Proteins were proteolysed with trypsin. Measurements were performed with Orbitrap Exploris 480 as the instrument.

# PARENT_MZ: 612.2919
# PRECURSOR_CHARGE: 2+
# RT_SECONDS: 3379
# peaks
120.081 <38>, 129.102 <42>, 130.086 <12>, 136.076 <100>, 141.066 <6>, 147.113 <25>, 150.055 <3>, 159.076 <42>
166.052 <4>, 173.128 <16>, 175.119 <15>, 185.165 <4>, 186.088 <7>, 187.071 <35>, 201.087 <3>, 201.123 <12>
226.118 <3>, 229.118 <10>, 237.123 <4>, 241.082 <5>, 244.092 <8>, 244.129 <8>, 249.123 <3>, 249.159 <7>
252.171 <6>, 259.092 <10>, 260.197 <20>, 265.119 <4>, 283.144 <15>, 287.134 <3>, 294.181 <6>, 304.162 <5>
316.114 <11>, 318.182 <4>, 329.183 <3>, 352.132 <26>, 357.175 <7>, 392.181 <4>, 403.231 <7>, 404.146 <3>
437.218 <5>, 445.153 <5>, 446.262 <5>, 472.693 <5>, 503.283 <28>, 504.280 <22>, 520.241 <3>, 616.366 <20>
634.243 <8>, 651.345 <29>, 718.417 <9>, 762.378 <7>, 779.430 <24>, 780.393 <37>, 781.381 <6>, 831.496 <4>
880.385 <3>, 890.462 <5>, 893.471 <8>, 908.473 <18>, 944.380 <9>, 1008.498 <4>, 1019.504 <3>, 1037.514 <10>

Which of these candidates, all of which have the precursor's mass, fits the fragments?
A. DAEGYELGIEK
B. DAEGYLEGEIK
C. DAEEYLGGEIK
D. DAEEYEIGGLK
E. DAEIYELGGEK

The peptide is DAEEYLGGEIK (C). b and y ions matched: 6 for A, 7 for B, 11 for C, 9 for D and 6 for E.

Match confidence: very high, 99%
Fragment annotation:
129.102: y1-H2O
130.086: y1-NH3
136.076: imm(Y)
147.113: y1
159.076: a2
187.071: b2
201.087: int AE
241.082: int EE-H2O
244.092: int GGE
259.092: int EE
260.197: y2
316.114: b3
357.175: int LGGE
445.153: b4
446.262: y4
503.283: y5
616.366: y6
779.430: y7
890.462: y8-H2O
908.473: y8
1019.504: y9-H2O
1037.514: y9
Probable co-eluting peptide: YFKDM(ox)QDIEFTVER (3+), giving y1 175.119, y2 304.162, y3 403.231, y4 504.280, y5 651.345, y6 780.393, y7 893.471, b7 944.380, y8 1008.498